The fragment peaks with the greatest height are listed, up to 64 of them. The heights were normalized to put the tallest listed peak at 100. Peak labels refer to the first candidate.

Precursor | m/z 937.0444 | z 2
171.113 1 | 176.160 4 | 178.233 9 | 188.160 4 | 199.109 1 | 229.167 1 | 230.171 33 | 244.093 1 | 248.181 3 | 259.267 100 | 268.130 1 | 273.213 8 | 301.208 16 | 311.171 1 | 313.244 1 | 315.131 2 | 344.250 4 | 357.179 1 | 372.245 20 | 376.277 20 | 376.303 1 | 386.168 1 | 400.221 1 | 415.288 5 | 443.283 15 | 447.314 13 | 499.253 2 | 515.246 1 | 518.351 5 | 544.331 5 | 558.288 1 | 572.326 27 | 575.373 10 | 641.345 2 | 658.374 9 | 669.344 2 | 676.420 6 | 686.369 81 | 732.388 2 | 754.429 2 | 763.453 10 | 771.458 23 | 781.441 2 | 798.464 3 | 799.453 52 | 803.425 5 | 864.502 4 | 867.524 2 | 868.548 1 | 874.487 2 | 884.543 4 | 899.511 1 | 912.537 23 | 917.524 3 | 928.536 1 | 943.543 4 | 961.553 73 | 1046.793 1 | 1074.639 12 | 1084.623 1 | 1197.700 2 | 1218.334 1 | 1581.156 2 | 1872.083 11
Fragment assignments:
376.277	y1
447.314	y2
518.351	y3
575.373	y4
676.420	y5
763.453	y6
864.502	y7
961.553	y8
1074.639	y9
301.208	b1
372.245	b2
443.283	b3
572.326	b4
686.369	b5
799.453	b6
912.537	b7
943.543	y8-H2O
669.344	b5-NH3
781.441	b6-H2O
273.213	a1
344.250	a2
415.288	a3
544.331	a4
658.374	a5
771.458	a6
884.543	a7
928.536	parent-NH3++
171.113	PT-CO internal
199.109	PT internal
244.093	EN internal
315.131	AEN internal
357.179	ENI internal
386.168	AAEN internal
515.246	PTSTGA internal
230.171	cleaved tag
Candidates: {"[+229.1629]-AAAENIIPTSTGAAK[+229.1629]": 0.99}
Modified residues: a TMT 6/10/11-plex tag on the N-terminus and a TMT 6/10/11-plex tag on K15
Elemental formula: C76[13C]8H143N19[15N]2O26
Monoisotopic mass: 1872.0722 Da
Mass error: +1.1 ppm
Backbone bonds with an ion: 14 of 14
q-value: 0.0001
Source protein: Glyceraldehyde-3-phosphate dehydrogenase 1 (gapA, P09124)
Residues: 200-214
Stretches of unproven order: none

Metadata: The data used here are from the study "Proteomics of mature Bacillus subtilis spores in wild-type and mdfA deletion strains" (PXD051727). The sample originates from Bacillus subtilis PY79. Conditions of this sample: strain: PY79; material: mature spores; extract: high pH reversed-phase peptide fraction; fraction: 5. The digest was prepared with trypsin. The instrument used was Orbitrap Fusion.